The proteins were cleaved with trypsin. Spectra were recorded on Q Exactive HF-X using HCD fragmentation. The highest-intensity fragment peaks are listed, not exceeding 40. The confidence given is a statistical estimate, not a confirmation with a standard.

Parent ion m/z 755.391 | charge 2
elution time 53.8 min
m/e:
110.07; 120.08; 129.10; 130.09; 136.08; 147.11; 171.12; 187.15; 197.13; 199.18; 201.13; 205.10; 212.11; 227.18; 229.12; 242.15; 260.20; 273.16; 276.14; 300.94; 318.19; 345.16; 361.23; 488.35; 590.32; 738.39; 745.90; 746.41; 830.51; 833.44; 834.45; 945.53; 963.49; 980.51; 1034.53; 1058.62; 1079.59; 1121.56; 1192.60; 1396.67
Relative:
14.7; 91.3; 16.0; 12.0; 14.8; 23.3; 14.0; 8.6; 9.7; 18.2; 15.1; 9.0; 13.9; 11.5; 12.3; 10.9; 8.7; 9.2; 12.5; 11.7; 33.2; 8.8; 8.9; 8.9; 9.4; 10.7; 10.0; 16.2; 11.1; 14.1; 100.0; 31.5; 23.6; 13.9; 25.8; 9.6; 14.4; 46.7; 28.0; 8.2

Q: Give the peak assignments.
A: y_1 at 147.11 | y_5 at 590.32 | y_7 at 834.45 | y_8 at 963.49 | y_9 at 1034.53 | y_10 at 1121.56 | y_11 at 1192.60 | b_2 at 171.12 | b_3 at 318.19 | y_1-H2O at 129.10 | y_1-NH3 at 130.09 | internal-GF at 205.10 | Imm-F at 120.08

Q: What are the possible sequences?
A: IGFASAEPFSNLEK
Posterior probability: 98%